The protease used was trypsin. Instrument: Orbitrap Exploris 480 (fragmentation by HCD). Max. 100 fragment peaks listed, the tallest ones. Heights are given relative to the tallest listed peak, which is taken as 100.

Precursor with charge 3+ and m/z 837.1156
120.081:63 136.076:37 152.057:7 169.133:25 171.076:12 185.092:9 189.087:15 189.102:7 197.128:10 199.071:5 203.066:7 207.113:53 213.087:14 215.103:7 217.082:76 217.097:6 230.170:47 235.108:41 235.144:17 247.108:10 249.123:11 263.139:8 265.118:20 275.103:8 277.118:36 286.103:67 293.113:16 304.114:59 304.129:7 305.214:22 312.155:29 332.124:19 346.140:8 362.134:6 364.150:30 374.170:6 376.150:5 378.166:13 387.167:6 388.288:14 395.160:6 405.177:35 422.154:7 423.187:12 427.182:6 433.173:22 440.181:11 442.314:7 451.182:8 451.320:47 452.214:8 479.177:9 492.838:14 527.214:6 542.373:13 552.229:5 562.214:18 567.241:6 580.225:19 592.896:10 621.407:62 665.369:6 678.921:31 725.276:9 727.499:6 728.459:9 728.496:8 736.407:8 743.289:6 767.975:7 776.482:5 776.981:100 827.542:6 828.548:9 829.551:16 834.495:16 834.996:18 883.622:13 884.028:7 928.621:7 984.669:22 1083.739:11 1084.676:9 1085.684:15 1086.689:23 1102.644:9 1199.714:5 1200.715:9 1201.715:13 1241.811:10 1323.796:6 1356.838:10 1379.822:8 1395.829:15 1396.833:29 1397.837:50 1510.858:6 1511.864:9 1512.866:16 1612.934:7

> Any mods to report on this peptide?
Yes, it has a TMTpro tag on K16 and a TMTpro tag on K17.

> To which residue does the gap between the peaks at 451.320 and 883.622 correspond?
A gap of 432.302 fits lysine (K) with a TMTpro tag, residue mass 432.302.

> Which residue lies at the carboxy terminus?
Lysine (K).

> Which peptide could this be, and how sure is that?
- TDSFEYVDPVDGTVTK(+304.21)K(+304.21) 99%

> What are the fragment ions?
451.32 -> y1; 883.62 -> y2; 442.31 -> y2²⁺; 984.67 -> y3; 492.84 -> y3²⁺; 1083.74 -> y4; 542.37 -> y4²⁺; 592.90 -> y5²⁺; 1241.81 -> y6; 621.41 -> y6²⁺; 1356.84 -> y7; 678.92 -> y7²⁺; 728.46 -> y8²⁺; 776.98 -> y9²⁺; 834.50 -> y10²⁺; 884.03 -> y11²⁺; 217.08 -> b2; 304.11 -> b3; 451.18 -> b4; 580.23 -> b5; 743.29 -> b6; 767.98 -> y9-H2O²⁺; 199.07 -> b2-H2O; 286.10 -> b3-H2O; 433.17 -> b4-H2O; 562.21 -> b5-H2O; 725.28 -> b6-H2O; 189.09 -> a2; 423.19 -> a4; 552.23 -> a5; 169.13 -> internal PV-CO; 185.09 -> internal DP-CO; 197.13 -> internal PV; 203.07 -> internal DS; 207.11 -> internal SF-CO; 213.09 -> internal DP; 215.10 -> internal VD; 217.10 -> internal SF-H2O; 235.11 -> internal SF; 235.14 -> internal YV-CO; 249.12 -> internal FE-CO; 263.14 -> internal YV; 265.12 -> internal EY-CO; 275.10 -> internal EY-H2O; 277.12 -> internal FE; 293.11 -> internal EY; 312.16 -> internal VDP; 346.14 -> internal SFE-H2O; 364.15 -> internal SFE; 378.17 -> internal YVD; 427.18 -> internal DPVD; 440.18 -> internal FEY; 479.18 -> internal DSFE; 527.21 -> internal SFEY; 120.08 -> F immonium; 136.08 -> Y immonium; 305.21 -> tag ion; 835.00 -> y10²⁺ iso1

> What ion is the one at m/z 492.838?
For m/z 492.838, the assignment is y3²⁺: the last 3 residues (TKK), charge 2+.

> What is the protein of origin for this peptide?
Phosphoglucomutase-like protein 5 (PGM5, Q15124), residues 476 to 492.